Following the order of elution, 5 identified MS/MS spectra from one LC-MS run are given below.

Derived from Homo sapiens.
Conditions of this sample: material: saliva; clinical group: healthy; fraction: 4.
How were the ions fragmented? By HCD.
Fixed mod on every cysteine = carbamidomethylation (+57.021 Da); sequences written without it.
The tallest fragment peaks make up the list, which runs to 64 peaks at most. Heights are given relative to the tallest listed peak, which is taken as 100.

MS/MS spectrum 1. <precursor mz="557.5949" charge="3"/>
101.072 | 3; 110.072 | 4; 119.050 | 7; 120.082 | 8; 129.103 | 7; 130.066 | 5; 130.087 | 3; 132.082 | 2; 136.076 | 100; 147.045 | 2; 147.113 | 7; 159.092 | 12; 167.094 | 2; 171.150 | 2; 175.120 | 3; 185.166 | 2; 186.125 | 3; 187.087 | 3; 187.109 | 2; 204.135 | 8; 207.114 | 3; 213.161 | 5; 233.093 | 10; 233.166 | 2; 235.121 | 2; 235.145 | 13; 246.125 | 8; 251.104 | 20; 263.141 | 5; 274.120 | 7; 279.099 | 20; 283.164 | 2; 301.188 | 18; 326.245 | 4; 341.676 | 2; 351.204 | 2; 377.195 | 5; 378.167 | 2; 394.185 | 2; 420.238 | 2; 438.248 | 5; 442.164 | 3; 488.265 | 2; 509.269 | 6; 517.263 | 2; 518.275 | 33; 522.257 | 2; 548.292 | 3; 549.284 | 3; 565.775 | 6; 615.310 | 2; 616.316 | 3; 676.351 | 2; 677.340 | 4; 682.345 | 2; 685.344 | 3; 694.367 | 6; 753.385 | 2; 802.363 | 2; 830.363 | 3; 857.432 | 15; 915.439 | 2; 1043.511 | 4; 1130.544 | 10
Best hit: YN[+0.9840]YVSWYQQHPGK
Reliability: 99%
Error: +6.2 ppm
Matched intensity: 69%
Fragment annotation: {"147.113": "y1", "204.135": "y2", "301.188": "y3", "438.248": "y4", "694.367": "y6", "857.432": "y7", "1043.511": "y8", "522.257": "y8^2+", "1130.544": "y9", "565.775": "y9^2+", "615.310": "y10^2+", "279.099": "b2", "442.164": "b3", "129.103": "y1-18", "130.087": "y1-17", "186.125": "y2-18", "187.109": "y2-17", "420.238": "y4-18", "549.284": "y5-17", "677.340": "y6-17", "251.104": "a2", "235.121": "internal-HP", "235.145": "internal-YV-28", "246.125": "internal-SW-28", "263.141": "internal-YV", "274.120": "internal-SW", "378.167": "internal-N[+0.9840]YV", "394.185": "internal-QQH", "101.072": "immonium Q", "110.072": "immonium H", "136.076": "immonium Y", "159.092": "immonium W"}

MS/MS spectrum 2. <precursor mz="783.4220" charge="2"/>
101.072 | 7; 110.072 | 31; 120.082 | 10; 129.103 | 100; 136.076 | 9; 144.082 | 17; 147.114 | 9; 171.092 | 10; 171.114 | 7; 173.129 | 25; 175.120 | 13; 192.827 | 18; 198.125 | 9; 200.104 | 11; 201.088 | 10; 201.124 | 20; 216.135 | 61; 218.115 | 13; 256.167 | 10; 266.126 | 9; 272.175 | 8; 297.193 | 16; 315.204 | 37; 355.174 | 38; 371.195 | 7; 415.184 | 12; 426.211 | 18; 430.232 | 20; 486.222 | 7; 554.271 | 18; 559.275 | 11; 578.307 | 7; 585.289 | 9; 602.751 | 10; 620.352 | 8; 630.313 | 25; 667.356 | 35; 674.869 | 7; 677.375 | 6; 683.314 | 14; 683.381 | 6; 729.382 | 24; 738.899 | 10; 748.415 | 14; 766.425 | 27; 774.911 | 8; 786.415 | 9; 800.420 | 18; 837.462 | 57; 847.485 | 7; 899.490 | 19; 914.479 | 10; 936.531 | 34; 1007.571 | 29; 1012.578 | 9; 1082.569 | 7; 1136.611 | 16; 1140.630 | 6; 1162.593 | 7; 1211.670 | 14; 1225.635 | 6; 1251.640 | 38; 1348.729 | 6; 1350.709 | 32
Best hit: SKVDEAVAVLQAHQA
Reliability: 99%
Error: +5.4 ppm
Matched intensity: 66%
Fragment annotation: {"218.115": "y2", "355.174": "y3", "426.211": "y4", "554.271": "y5", "667.356": "y6", "766.425": "y7", "837.462": "y8", "936.531": "y9", "1007.571": "y10", "1136.611": "y11", "1251.640": "y12", "1350.709": "y13", "216.135": "b2", "315.204": "b3", "430.232": "b4", "559.275": "b5", "630.313": "b6", "729.382": "b7", "800.420": "b8", "899.490": "b9", "1012.578": "b10", "1140.630": "b11", "1211.670": "b12", "1348.729": "b13", "674.869": "b13^2+", "738.899": "b14^2+", "200.104": "y2-18", "201.088": "y2-17", "198.125": "b2-18", "297.193": "b3-18", "774.911": "parent-17^2+", "171.114": "internal-AV", "266.126": "internal-HQ", "371.195": "internal-EAVA", "415.184": "internal-VDEA", "101.072": "immonium Q", "110.072": "immonium H"}

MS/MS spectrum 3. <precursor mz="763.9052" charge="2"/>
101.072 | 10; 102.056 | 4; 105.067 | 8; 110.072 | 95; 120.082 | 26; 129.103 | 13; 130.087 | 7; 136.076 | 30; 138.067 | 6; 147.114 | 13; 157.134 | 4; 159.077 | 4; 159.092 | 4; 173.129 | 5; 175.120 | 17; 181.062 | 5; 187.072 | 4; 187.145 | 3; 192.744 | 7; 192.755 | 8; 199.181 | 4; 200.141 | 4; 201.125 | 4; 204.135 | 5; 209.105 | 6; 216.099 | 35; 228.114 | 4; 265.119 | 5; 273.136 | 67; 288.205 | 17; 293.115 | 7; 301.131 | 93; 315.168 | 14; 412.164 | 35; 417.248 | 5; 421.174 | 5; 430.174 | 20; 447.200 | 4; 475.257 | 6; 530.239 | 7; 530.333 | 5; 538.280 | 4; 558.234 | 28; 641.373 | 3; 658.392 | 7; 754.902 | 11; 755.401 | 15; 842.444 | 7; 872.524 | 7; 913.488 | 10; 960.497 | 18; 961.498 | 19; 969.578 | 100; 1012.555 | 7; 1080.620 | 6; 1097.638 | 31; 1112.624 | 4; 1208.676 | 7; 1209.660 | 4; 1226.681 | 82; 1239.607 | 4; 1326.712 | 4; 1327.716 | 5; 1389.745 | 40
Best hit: HYEQPTIQIELR
Reliability: 99%
Error: +4.6 ppm
Matched intensity: 73%
Protein match: Tumor-associated calcium signal transducer 2 (TACSTD2, P09758)
Location: 195-206
Fragment annotation: {"175.120": "y1", "288.205": "y2", "417.248": "y3", "530.333": "y4", "658.392": "y5", "872.524": "y7", "969.578": "y8", "1097.638": "y9", "1226.681": "y10", "1389.745": "y11", "301.131": "b2", "430.174": "b3", "558.234": "b4", "1239.607": "b10", "1080.620": "y9-17", "1208.676": "y10-18", "1209.660": "y10-17", "412.164": "b3-18", "273.136": "a2", "530.239": "a4", "754.902": "parent-18^2+", "265.119": "internal-YE-28", "293.115": "internal-YE", "421.174": "internal-YEQ", "101.072": "immonium Q", "102.056": "immonium E", "110.072": "immonium H", "136.076": "immonium Y", "755.401": "parent-18^2+ isotope"}

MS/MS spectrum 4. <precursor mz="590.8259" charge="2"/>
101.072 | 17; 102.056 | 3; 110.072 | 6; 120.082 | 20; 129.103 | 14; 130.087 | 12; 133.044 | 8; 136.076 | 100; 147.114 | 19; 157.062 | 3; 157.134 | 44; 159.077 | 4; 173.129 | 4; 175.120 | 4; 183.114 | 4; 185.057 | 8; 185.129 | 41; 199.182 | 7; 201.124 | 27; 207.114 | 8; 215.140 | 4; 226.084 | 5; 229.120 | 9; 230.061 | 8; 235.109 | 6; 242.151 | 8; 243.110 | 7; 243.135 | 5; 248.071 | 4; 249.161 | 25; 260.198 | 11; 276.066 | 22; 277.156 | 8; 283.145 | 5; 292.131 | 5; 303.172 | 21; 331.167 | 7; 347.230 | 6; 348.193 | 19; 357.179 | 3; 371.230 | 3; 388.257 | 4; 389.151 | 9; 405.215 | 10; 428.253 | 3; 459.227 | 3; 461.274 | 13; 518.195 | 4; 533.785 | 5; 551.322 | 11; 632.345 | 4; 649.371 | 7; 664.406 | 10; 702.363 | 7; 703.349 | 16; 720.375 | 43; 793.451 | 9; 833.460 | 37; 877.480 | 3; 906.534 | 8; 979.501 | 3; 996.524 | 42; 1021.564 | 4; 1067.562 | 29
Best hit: IAYLQMNSLK
Reliability: 99%
Error: +4.3 ppm
Matched intensity: 69%
Protein match: Immunoglobulin heavy variable 3-49 (IGHV3-49, A0A0A0MS15)
Location: 99-108
Fragment annotation: {"147.114": "y1", "260.198": "y2", "347.230": "y3", "833.460": "y7", "996.524": "y8", "1067.562": "y9", "185.129": "b2", "348.193": "b3", "461.274": "b4", "720.375": "b6", "129.103": "y1-18", "130.087": "y1-17", "979.501": "y8-17", "702.363": "b6-18", "703.349": "b6-17", "157.134": "a2", "173.129": "internal-SL-28", "183.114": "internal-SL-18", "201.124": "internal-SL", "207.114": "internal-AY-28", "235.109": "internal-AY", "242.151": "internal-LQ", "249.161": "internal-YL-28", "277.156": "internal-YL", "405.215": "internal-YLQ", "101.072": "immonium Q", "136.076": "immonium Y"}

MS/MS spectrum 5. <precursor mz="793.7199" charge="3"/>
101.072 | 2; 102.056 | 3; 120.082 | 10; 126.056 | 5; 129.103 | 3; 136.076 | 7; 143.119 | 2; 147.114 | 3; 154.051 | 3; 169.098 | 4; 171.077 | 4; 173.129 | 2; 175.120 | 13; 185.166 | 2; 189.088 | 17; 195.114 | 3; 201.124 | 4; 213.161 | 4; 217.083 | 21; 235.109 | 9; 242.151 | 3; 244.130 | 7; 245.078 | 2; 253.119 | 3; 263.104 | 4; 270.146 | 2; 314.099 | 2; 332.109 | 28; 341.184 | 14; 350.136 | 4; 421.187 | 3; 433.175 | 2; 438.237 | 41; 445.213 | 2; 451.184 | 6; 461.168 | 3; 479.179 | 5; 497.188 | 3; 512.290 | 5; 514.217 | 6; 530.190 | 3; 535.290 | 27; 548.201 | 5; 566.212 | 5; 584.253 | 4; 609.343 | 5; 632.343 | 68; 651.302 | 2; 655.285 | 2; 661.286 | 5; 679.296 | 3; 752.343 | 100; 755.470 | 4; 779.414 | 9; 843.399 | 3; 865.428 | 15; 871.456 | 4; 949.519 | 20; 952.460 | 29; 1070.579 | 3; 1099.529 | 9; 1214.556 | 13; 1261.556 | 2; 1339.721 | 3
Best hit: [+42.0106]-RAHESVVKSEDFSLPAYMDR
Reliability: 85%
Not ruled out: RAHESVVK[+42.0106]SEDFSLPAYMDR (15%)
Localization is not certain.
Error: +2.3 ppm
Matched intensity: 44%
Protein match: Cytochrome c oxidase subunit 4 isoform 1, mitochondrial (COX4I1, P13073)
Location: 22-41
Fragment annotation for the first candidate: {"175.120": "y1", "421.187": "y3", "584.253": "y4", "655.285": "y5", "752.343": "y6", "865.428": "y7", "952.460": "y8", "1099.529": "y9", "1214.556": "y10", "949.519": "b8", "314.099": "internal-SED-18", "332.109": "internal-SED", "350.136": "internal-DFS", "479.179": "internal-SEDF", "102.056": "immonium E", "120.082": "immonium F", "136.076": "immonium Y"}